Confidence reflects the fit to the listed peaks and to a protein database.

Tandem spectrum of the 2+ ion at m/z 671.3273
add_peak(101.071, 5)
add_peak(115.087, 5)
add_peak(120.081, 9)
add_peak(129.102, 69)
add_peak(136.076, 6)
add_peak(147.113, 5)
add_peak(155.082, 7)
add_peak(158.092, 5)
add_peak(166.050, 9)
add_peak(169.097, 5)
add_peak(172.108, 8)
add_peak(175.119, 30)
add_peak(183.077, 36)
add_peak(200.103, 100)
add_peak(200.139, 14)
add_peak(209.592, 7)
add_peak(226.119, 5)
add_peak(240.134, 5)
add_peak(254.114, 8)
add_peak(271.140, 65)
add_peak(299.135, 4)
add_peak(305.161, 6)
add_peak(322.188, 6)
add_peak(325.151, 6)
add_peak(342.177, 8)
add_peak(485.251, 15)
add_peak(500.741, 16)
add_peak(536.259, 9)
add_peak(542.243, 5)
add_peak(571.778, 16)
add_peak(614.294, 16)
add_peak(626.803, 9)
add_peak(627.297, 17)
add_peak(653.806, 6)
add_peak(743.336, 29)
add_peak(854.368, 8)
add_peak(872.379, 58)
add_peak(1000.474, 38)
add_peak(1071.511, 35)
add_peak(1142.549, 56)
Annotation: b2+ at 200.103, b3+ at 271.140, y6+ at 872.379, y9+ at 1142.549, y7+ at 1000.474, b2-NH3+ at 183.077, y8+ at 1071.511, y1+ at 175.119, y5+ at 743.336, y10-NH3++ at 627.297, y7++ at 500.741, y9++ at 571.778, y4+ at 614.294, y3+ at 485.251, int AK at 200.139, imm(F) at 120.081, y8++ at 536.259, y10-H2O++ at 626.803, b4+ at 342.177, y6-H2O+ at 854.368, a2+ at 172.108, b3-NH3+ at 254.114, imm(Y) at 136.076, y2+ at 322.188, b4-NH3+ at 325.151, y2-NH3+ at 305.161, imm(Q) at 101.071, y1-NH3+ at 158.092
Best candidate: AQAAKEEEYFR [firm]
Formula: C59H88N16O20; Calculated monoisotopic mass: 1340.6361 Da; Precursor error: +3.0 ppm; Explained intensity: 83%; Bonds covered: 9 of 10; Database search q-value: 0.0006; Measured neutral mass: 1340.640 Da

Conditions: Sample organism: Macrostomum lignano. The sample: strain: DV1. The protease here was trypsin. Instrument = Q Exactive; fragmentation = HCD.